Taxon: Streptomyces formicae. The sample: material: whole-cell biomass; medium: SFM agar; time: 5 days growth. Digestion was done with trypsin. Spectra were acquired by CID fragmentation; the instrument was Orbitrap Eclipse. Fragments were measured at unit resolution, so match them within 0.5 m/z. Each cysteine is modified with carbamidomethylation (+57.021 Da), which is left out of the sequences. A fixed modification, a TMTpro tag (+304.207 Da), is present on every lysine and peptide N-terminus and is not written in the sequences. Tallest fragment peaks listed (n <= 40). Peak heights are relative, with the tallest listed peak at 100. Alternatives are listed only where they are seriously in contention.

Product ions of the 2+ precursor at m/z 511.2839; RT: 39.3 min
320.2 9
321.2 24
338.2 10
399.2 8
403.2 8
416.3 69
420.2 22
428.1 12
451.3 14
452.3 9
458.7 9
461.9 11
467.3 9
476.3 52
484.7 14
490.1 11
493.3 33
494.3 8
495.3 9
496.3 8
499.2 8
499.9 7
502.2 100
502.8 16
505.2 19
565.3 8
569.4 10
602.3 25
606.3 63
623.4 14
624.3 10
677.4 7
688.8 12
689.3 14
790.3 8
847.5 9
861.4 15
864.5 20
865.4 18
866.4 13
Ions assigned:
399.2: y4-NH3
416.3: y4
420.2: b1
502.2: p-H2O++
602.3: y6
606.3: b3
677.4: b4
790.3: b5
847.5: b6
Matches:
  DADALGR 95%
Formula: C36[13C]7H73N11[15N]2O15
Theoretical neutral mass: 1020.5525 Da
Explained intensity: 42%
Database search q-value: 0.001
Stretches of unproven order: A2-D3